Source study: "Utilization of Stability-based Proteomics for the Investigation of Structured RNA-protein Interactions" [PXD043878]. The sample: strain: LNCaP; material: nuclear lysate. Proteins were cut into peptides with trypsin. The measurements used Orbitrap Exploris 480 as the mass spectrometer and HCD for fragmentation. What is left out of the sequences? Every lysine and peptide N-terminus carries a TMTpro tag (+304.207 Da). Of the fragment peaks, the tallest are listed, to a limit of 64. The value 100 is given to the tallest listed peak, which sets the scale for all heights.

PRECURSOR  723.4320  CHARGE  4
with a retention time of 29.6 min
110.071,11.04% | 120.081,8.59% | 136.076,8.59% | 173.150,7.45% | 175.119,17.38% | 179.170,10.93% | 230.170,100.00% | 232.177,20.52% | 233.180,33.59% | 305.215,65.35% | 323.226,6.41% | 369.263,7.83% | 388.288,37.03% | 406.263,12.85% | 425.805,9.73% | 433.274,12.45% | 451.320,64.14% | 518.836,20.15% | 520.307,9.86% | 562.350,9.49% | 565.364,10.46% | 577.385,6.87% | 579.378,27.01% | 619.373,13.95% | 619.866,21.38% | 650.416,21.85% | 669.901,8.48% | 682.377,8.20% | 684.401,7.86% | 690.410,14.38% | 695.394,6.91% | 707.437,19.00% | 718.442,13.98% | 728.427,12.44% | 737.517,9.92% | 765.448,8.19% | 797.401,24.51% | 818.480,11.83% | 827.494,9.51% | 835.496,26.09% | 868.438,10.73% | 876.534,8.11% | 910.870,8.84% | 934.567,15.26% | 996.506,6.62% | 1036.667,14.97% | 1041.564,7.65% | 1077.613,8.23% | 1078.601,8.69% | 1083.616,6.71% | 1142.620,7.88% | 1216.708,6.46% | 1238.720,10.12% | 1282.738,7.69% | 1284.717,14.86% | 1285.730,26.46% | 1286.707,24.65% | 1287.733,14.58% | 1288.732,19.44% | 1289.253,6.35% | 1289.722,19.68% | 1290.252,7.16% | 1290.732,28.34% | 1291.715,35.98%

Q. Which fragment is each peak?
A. 305.215 = intact tag, 369.263 = b1++, 425.805 = b2++, 451.320 = y1, 518.836 = b4++, 562.350 = b5++, 579.378 = y2, 619.866 = b6++, 690.410 = y3-NH3, 707.437 = y3, 718.442 = y7-H2O++, 737.517 = b1, 835.496 = y4, 934.567 = y5, 1036.667 = b4, 1077.613 = y14++, 1238.720 = b6

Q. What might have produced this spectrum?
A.
- KLADSDQASKVQQQK (0.99)

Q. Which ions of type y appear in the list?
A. y1, y2, y3, y4, y5 and y14.

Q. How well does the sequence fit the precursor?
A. Theory gives m/z 723.4330; the error is then -1.4 ppm.

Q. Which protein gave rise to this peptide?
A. Nuclear mitotic apparatus protein 1 (NUMA1, Q14980), residues 1557 to 1571.

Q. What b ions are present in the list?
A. b1, b2, b4, b5 and b6.